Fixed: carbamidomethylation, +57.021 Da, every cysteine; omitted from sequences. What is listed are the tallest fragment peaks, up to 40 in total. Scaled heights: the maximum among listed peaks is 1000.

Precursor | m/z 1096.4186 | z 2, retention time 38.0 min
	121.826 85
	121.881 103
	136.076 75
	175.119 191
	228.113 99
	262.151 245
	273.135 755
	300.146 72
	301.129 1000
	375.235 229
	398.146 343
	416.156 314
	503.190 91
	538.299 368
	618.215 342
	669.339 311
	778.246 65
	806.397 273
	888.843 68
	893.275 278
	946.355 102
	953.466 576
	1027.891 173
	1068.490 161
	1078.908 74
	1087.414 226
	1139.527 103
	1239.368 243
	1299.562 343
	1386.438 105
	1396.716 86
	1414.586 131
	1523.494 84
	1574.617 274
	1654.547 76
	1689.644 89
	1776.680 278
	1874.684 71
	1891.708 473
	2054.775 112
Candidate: HYDSDCDCADFHMYLSR
Estimated confidence: almost certain, 99%
Could also be: nothing close
PTMs: only the fixed ones
Error: +1.5 ppm
Explained intensity: 94%
Backbone bonds with an ion: 16 of 16
Organism: Bos taurus
Precursor neutral mass: 2190.823 Da
Order not fixed by the main ion series: none
Fragment ions: 136.08 (imm(Y)); 175.12 (y1+); 262.15 (y2+); 273.14 (a2+); 301.13 (b2+); 375.24 (y3+); 398.15 (b3-H2O+); 416.16 (b3+); 503.19 (b4+); 538.30 (y4+); 618.22 (b5+); 669.34 (y5+); 778.25 (b6+); 806.40 (y6+); 888.84 (y14++); 893.28 (b7+); 946.36 (y15++); 953.47 (y7+); 1027.89 (y16++); 1068.49 (y8+); 1087.41 (precursor-H2O++); 1139.53 (y9+); 1239.37 (b10+); 1299.56 (y10+); 1386.44 (b11+); 1414.59 (y11+); 1523.49 (b12+); 1574.62 (y12+); 1654.55 (b13+); 1689.64 (y13+); 1776.68 (y14+); 1874.68 (y15-NH3+); 1891.71 (y15+); 2054.78 (y16+)

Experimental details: The sample material stems from Bos taurus. Recorded for this sample: material: lens cortex (laser capture microdissected). The protein sample was treated with trypsin for digestion. Instrument = Q Exactive Plus; fragmentation = HCD.